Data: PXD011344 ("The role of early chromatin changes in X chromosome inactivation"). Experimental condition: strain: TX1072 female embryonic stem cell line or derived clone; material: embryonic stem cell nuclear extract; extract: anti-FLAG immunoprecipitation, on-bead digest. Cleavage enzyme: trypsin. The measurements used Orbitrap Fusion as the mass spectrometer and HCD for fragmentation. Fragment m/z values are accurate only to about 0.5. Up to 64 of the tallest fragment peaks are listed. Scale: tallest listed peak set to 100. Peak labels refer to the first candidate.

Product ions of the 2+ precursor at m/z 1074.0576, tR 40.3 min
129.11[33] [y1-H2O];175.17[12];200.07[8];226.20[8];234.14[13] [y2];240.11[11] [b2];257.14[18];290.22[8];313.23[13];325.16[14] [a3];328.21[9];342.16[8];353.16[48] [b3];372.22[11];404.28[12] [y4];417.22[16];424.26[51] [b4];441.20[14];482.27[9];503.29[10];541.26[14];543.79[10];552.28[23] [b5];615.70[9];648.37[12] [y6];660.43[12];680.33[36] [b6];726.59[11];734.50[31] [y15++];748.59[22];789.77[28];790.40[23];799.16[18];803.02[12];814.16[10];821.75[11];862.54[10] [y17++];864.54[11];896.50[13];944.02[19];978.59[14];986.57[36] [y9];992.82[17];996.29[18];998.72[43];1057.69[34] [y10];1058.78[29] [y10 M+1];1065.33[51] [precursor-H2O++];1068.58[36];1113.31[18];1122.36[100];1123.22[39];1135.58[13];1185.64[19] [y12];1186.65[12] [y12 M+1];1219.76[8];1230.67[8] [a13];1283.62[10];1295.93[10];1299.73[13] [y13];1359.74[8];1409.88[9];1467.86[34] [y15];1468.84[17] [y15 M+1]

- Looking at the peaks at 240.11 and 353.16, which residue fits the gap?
  Gap of 113.05 observed, consistent with residue mass 113.08 for leucine or isoleucine (L/I).

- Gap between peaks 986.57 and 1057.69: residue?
  The separation is 71.12, consistent with alanine (A) at residue mass 71.04.

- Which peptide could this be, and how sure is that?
  [Gln->pyro-Glu]-QQLAQQPANGAAPLKEDAVSK (confidence 0.99)

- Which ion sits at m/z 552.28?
  The signal at m/z 552.28 corresponds to b5, namely the first 5 residues (QQLAQ), charge 1+.

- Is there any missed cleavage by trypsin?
  1 skipped, after K15.